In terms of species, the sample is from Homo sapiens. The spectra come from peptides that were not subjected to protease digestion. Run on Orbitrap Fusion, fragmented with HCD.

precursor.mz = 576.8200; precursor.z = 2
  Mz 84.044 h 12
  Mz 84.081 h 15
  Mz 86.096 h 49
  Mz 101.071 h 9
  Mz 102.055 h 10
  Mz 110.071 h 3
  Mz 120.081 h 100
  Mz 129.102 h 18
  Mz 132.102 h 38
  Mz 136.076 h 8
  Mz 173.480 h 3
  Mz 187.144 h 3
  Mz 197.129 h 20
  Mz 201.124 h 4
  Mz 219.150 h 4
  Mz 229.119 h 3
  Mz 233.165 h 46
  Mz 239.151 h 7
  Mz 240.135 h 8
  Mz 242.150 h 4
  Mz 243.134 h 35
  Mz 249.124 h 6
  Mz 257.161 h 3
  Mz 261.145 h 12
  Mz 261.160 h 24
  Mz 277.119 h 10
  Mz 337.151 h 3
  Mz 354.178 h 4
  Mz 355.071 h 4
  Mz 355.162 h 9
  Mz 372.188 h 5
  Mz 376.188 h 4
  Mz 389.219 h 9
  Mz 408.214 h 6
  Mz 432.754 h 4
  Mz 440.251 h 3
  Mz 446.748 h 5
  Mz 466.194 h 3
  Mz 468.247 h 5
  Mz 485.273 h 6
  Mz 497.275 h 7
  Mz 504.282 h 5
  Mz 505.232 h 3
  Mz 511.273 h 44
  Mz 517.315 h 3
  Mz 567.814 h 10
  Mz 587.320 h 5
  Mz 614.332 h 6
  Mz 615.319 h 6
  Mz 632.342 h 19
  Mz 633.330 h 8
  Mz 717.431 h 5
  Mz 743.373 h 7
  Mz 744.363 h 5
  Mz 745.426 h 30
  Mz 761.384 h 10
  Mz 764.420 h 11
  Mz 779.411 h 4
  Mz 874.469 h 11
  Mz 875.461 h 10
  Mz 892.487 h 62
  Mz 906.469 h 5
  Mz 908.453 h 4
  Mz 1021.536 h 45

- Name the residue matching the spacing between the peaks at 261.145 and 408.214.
  The residue matching the gap of 147.069 is phenylalanine (F), residue mass 147.068.

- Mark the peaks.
  132.102 (y1), 261.145 (y2), 408.214 (y3), 764.420 (y6), 261.160 (b2), 389.219 (b3), 517.315 (b4), 632.342 (b5), 745.426 (b6), 892.487 (b7), 446.748 (b7^2), 1021.536 (b8), 511.273 (b8^2), 243.134 (y2-18), 372.188 (b3-17), 614.332 (b5-18), 615.319 (b5-17), 875.461 (b7-17), 233.165 (a2), 717.431 (a6), 567.814 (precursor-18^2), 201.124 (int(DI-28)), 229.119 (int(DI)), 242.150 (int(LQ)), 249.124 (int(FE-28)), 257.161 (int(QK)), 277.119 (int(FE)), 376.188 (int(DIF)), 485.273 (int(LQKD)), 504.282 (int(KDIF)), 505.232 (int(DIFE)), 84.044 (immonium E-18), 84.081 (immonium K-17), 86.096 (immonium L/I), 101.071 (immonium Q), 102.055 (immonium E), 120.081 (immonium F)

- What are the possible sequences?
  FLQKDIFEI, almost certain